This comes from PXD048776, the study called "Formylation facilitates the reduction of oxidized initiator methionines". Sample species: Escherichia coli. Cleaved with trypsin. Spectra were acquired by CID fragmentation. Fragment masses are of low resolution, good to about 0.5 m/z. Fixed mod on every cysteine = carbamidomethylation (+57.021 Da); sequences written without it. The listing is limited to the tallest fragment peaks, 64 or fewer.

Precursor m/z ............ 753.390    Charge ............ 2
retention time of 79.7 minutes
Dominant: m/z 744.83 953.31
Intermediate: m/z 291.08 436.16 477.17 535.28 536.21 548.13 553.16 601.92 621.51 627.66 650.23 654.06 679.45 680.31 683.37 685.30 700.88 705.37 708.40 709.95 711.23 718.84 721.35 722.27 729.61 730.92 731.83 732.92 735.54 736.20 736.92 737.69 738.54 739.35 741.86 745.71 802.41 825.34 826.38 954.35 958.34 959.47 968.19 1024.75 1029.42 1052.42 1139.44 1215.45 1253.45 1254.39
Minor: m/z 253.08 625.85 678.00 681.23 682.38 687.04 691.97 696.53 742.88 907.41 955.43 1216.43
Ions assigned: 253.08 is b_2+ | 291.08 is y_3+ | 436.16 is b_4-H2O+ | 477.17 is y_4+ | 535.28 is b_5-H2O+ | 548.13 is y_5+ | 553.16 is b_5+ | 711.23 is y_6+ | 825.34 is y_7+ | 826.38 is y_7+ 13C | 953.31 is y_8+ | 954.35 is y_8+ 13C | 958.34 is b_8+ | 959.47 is b_8+ 13C | 1029.42 is b_9+ | 1052.42 is y_9+ | 1139.44 is y_10+ | 1215.45 is b_10+ | 1216.43 is b_10+ 13C | 1253.45 is y_11+ | 1254.39 is y_11+ 13C
Candidates, best first: {"[Delta:H(2)C(2)]-LINSVQNYAWGSK": "85%"}
Modifications: an acetaldehyde adduct on the N-terminus
Matched intensity: 36%
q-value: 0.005
Taxon: Escherichia coli
Precursor neutral mass: 1504.765 Da
Residues the ladder does not order: L1-I2, G11-K13